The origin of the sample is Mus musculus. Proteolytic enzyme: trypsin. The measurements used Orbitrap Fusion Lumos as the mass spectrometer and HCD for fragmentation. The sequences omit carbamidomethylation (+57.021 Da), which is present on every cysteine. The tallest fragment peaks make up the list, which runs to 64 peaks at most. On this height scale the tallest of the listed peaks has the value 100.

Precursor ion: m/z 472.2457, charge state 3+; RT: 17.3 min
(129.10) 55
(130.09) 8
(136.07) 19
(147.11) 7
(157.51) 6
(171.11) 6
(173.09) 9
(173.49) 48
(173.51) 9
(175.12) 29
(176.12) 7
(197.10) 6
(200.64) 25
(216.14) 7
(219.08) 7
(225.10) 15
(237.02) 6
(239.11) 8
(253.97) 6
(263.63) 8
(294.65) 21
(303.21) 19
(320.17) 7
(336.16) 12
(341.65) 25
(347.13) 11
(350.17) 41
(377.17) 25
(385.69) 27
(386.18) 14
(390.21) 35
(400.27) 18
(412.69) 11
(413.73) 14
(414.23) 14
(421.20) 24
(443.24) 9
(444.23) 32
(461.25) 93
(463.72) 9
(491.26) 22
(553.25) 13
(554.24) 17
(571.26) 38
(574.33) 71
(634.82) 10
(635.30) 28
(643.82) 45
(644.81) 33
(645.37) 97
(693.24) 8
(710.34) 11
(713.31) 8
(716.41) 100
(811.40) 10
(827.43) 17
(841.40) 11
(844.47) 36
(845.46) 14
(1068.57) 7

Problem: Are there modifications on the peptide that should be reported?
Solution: Negative.

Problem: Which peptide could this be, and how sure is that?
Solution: KSMSHQAAIASQR
Match confidence: firm, 99%
Next best: n/a

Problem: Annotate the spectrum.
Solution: 175.12 y1, 197.10 SH-CO internal, 216.14 b2, 219.08 SM internal, 225.10 SH internal, 341.65 b6-NH3(2+), 350.17 b6(2+), 377.17 b7-NH3(2+), 385.69 b7(2+), 390.21 y3, 412.69 b8-NH3(2+), 413.73 y8-H2O(2+), 414.23 y8-NH3(2+), 421.20 b8(2+), 443.24 y4-H2O, 461.25 y4, 491.26 y9(2+), 553.25 b5-H2O, 554.24 b5-NH3, 571.26 b5, 574.33 y5, 634.82 y12-H2O(2+), 635.30 y12-NH3(2+), 643.82 y12(2+), 645.37 y6, 716.41 y7, 827.43 y8-NH3, 841.40 b8, 844.47 y8, 1068.57 y10

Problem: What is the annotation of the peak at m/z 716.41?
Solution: You are looking at y7 at m/z 716.41, which corresponds to the last 7 residues (AAIASQR), charge 1+.

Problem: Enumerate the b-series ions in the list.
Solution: b2, b5, b6, b7 and b8.

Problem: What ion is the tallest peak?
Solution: The m/z 716.41 peak is y7, meaning the last 7 residues (AAIASQR), charge 1+.